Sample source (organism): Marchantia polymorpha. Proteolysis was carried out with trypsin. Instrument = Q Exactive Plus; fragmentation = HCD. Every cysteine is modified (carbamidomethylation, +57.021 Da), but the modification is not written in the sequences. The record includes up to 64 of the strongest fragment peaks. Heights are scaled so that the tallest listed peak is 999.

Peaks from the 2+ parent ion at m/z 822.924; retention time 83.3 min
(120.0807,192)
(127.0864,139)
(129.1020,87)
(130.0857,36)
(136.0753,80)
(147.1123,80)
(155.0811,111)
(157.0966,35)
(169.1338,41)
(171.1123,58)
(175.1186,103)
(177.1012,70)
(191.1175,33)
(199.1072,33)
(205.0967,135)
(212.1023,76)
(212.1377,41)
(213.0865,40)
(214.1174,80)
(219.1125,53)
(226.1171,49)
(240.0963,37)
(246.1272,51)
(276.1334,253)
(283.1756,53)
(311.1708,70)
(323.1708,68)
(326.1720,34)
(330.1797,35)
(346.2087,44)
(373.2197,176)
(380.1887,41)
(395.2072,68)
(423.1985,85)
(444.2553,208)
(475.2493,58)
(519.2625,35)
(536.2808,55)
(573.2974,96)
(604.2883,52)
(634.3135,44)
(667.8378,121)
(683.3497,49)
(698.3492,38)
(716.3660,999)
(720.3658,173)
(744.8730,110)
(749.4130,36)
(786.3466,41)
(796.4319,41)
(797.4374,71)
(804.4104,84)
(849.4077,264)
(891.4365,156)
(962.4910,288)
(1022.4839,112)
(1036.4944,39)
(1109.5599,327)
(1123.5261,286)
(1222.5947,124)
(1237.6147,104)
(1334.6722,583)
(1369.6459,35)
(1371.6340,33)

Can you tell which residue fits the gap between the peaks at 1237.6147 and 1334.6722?
The separation is 97.0575, consistent with proline (P) at residue mass 97.0528.

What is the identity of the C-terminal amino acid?
Arginine (R).

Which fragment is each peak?
716.3660 [y12^2], 1334.6722 [y11], 1109.5599 [y9], 962.4910 [y8], 849.4077 [y7], 444.2553 [y4], 120.0807 [imm. F], 373.2197 [y3], 720.3658 [y6], 127.0864 [int GP-CO], 667.8378 [y11^2], 155.0811 [int GP], 744.8730 [y13^2], 1237.6147 [y10], 175.1186 [y1], 573.2974 [y5], 129.1020 [a2], 214.1174 [b3], 212.1023 [int GGP], 311.1708 [b4], 323.1708 [int PPQ], 171.1123 [int PT-CO], 536.2808 [b6], 283.1756 [a4], 226.1171 [int PQ], 683.3497 [b7], 796.4319 [b8], 380.1887 [int GPPQ], 157.0966 [b2], 199.1072 [int PT]

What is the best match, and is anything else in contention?
VGGPPQFLEFEAPTR [secure, 99%]
Probable second peptide in the scan: GFAFVTMSTVEEAQK (2+), giving 147.1123 [y1], 205.0967 [b2], 276.1334 [b3], 346.2087 [y3], 423.1985 [b4], 475.2493 [y4], 604.2883 [y5], 804.4104 [y7], 891.4365 [y8], 1022.4839 [y9], 1123.5261 [y10], 1222.5947 [y11]